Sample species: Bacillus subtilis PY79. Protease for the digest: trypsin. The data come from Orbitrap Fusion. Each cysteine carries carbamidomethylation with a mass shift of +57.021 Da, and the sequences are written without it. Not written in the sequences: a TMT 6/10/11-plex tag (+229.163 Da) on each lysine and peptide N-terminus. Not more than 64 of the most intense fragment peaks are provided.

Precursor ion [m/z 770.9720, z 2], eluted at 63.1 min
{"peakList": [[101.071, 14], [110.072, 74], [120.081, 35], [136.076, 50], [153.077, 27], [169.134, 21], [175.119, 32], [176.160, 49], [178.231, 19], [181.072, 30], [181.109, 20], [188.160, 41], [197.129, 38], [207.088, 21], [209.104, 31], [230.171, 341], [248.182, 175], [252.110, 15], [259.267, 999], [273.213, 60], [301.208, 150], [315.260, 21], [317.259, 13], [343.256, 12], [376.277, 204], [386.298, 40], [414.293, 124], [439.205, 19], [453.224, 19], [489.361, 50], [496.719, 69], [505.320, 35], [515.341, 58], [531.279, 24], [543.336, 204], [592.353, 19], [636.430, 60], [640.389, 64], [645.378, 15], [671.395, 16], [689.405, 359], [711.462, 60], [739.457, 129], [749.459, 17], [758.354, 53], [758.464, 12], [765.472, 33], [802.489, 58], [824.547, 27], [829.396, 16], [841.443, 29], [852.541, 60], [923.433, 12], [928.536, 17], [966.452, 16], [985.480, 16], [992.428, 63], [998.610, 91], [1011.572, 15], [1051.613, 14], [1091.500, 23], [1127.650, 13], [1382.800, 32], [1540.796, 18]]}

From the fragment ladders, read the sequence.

The uncharged mass of the precursor at m/z 770.9720 (2+) is 1539.929 Da.

y series, read from the C-terminus, beginning at water plus a proton (19.018):
y1 376.277: +357.259 = K(+229.16)
y2 505.320: +129.043 = E
y3 592.353: +87.033 = S
y4 689.405: +97.052 = P
y5 802.489: +113.084 = L/I
y7 998.610: +196.121 = maybe P + V; order not shown
y8 1127.650: +129.040 = E
Beyond the last y ion, up to the whole peptide (MH+): 413.29 = maybe A + L/I, after taking off the terminal +229.16; order not shown

b series | from N-terminus | start H+ (1.007):
b1 301.208: +300.201 = A with the terminal +229.16
b2 414.293: +113.085 = L/I
b3 543.336: +129.043 = E
b4 640.389: +97.053 = P
b5 739.457: +99.068 = V
b6 852.541: +113.084 = L/I

For the matched peptide, ALEPVIPSEK, the calculated mass is 1539.928 Da. The steps do not tell L from I, so the letters chosen there are not shown by the ladders.

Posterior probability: 99%
Labelled peaks:
y4+: 689.405
cleaved tag: 230.171
b3+: 543.336
y1+: 376.277
b1+: 301.208
b5+: 739.457
b2+: 414.293
y7+: 998.610
b4+: 640.389
a1+: 273.213
a5+: 711.462
b6+: 852.541
y5+: 802.489
a3+: 515.341
a2+: 386.298
y2+: 505.320
a6+: 824.547
y3+: 592.353
y4-H2O+: 671.395
y8+: 1127.650